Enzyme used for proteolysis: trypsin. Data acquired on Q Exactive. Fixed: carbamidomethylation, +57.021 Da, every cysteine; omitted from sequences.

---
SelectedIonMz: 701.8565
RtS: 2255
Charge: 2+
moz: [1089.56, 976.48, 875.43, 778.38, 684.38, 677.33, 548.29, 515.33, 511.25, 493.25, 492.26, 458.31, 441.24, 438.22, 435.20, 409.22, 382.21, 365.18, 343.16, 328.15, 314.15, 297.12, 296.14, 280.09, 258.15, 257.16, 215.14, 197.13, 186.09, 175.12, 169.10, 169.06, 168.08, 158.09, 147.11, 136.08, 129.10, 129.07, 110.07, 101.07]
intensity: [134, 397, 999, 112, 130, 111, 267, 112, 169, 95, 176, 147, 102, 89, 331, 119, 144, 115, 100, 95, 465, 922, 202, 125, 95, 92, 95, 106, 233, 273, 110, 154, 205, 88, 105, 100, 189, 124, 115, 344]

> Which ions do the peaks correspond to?
  147.11 y1
  435.20 y3
  548.29 y4
  677.33 y5
  778.38 y6
  875.43 y7
  438.22 y7++
  976.48 y8
  1089.56 y9
  186.09 b2
  314.15 b3
  129.10 y1-H2O
  257.16 y2-H2O
  258.15 y2-NH3
  168.08 b2-H2O
  169.06 b2-NH3
  296.14 b3-H2O
  297.12 b3-NH3
  409.22 b4-H2O
  511.25 b5-NH3
  101.07 a1
  158.09 a2
  197.13 int(IT-H2O)
  215.14 int(IT)
  328.15 int(PTE)
  441.24 int(PTEL)

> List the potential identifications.
QGQITPTELCQK
Estimated probability: 99%

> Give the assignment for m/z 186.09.
The signal at m/z 186.09 is annotated b2: the first 2 residues (QG), charge 1+.